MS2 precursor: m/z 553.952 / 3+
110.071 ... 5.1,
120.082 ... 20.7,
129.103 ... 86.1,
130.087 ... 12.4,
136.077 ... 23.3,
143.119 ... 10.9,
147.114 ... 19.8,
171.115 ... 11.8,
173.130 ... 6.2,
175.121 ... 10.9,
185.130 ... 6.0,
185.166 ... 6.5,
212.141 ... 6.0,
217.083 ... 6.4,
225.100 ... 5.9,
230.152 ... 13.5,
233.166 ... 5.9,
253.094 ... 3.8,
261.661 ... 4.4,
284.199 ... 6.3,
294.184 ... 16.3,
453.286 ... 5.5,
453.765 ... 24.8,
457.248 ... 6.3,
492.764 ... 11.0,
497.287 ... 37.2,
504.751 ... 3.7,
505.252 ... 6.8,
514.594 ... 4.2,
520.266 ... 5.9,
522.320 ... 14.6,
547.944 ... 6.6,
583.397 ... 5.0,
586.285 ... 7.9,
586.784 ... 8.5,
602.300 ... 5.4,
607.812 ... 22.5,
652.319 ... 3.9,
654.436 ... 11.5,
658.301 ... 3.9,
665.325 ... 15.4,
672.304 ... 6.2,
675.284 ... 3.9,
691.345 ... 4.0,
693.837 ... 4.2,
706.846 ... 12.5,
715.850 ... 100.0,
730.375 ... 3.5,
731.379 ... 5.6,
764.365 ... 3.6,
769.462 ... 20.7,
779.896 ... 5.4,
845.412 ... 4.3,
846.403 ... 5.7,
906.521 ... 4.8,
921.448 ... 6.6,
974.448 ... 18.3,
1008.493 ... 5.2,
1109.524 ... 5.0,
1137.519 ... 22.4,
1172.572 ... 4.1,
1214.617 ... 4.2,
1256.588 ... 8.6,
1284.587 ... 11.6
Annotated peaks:
120.082 imm(F)
129.103 y1-H2O
130.087 y1-NH3
136.077 imm(Y)
147.114 y1
212.141 b2-H2O
217.083 internal TD
230.152 b2
294.184 y2
457.248 y3
492.764 y7²⁺
520.266 y12³⁺
547.944 parent-H2O³⁺
602.300 b10²⁺
607.812 y9²⁺
665.325 y10²⁺
706.846 y11-H2O²⁺
715.850 y11²⁺
779.896 y12²⁺
1214.617 y9
Putative IDs:
* TKTDTELREEYFK: 99%
Modified residues: none
Calculated monoisotopic mass: 1658.8152 Da
Cleavages seen: 8 of 12
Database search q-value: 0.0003

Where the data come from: Enzymatic digestion was performed using trypsin. How were the spectra acquired? On Orbitrap Fusion Lumos, using HCD.